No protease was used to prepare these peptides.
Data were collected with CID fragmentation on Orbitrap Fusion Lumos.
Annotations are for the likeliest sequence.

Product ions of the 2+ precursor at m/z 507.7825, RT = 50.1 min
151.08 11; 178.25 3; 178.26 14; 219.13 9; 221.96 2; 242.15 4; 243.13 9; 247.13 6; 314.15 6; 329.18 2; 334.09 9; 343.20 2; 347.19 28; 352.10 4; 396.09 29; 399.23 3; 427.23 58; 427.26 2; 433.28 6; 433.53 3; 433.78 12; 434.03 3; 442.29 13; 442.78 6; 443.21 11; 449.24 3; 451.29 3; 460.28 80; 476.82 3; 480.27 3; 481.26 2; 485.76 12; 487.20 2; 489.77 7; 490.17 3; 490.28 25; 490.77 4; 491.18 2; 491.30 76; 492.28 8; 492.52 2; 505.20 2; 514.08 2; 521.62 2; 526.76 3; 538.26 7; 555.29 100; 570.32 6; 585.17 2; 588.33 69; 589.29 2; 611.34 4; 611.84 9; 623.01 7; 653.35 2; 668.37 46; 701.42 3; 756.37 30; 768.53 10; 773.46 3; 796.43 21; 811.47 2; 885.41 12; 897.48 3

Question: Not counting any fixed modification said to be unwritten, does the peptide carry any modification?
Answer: None to report.

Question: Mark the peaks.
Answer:
- y2, 219.13
- y3, 347.19
- y4, 460.28
- y5, 588.33
- y6, 701.42
- b3, 314.15
- b4, 427.23
- b5, 555.29
- b6, 668.37
- b7, 796.43
- b8, 897.48
- y3-H2O, 329.18
- y5-H2O, 570.32
- y7-H2O, 811.47
- b5-NH3, 538.26
- a4, 399.23
- int QI, 242.15
- int IQT, 343.20

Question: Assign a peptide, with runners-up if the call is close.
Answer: GQQIQIQTV
P(correct): 99%
Other contenders: nothing close

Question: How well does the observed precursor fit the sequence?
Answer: The theoretical value, m/z 507.7826, yields a relative error of -0.1 ppm.